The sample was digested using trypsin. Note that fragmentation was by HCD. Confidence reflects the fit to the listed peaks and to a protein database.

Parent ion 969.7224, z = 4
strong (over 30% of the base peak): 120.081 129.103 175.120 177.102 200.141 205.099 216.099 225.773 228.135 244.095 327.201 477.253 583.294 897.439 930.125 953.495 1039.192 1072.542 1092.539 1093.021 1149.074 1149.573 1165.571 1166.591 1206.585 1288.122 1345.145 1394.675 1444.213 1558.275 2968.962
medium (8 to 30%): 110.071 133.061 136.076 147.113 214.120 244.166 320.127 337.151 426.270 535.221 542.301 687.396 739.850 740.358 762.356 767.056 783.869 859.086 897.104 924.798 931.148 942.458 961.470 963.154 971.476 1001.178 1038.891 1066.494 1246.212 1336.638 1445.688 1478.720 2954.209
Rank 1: GFDQSQVNLVVNYDLPVRHESPSEPDHEVYLHR
Est. probability: 0.99
Next best: n/a
Molecular formula: C171H255N49O55
Monoisotopic mass: 3874.8663 Da
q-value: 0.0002
Neutral mass: 3874.860 Da
Residues whose order the peaks leave open: G1-F2, Q4-S5, Q6-V7, N8-L9, P16-S21, P22-E24, P25-D26, H27-E28, V29-H32
Labelled peaks: {"1149.573": "y19(2+) iso1", "1394.675": "y23(2+)", "177.102": "a2", "1345.145": "y22(2+)", "1092.539": "y18(2+)", "175.120": "y1", "1149.074": "y19(2+)", "953.495": "y7", "897.439": "y22(3+) iso1", "205.099": "b2", "930.125": "y23(3+)", "120.081": "Imm-F", "1165.571": "y9", "228.135": "int QV", "1206.585": "y20(2+)", "583.294": "y9(2+)", "1288.122": "y21(2+)", "244.095": "int DQ", "200.141": "int QV-28", "1444.213": "y24(2+)", "216.099": "int QS", "477.253": "y7(2+)", "320.127": "b3", "136.076": "Imm-Y", "110.071": "Imm-H", "963.154": "y24(3+)", "214.120": "int VN", "426.270": "int VNLV", "1478.720": "y12", "687.396": "y5", "859.086": "y21(3+)", "1336.638": "y22-17(2+)", "762.356": "b7", "740.358": "y12(2+) iso1", "739.850": "y12(2+)", "535.221": "b5", "897.104": "y22(3+)", "971.476": "b9-18"}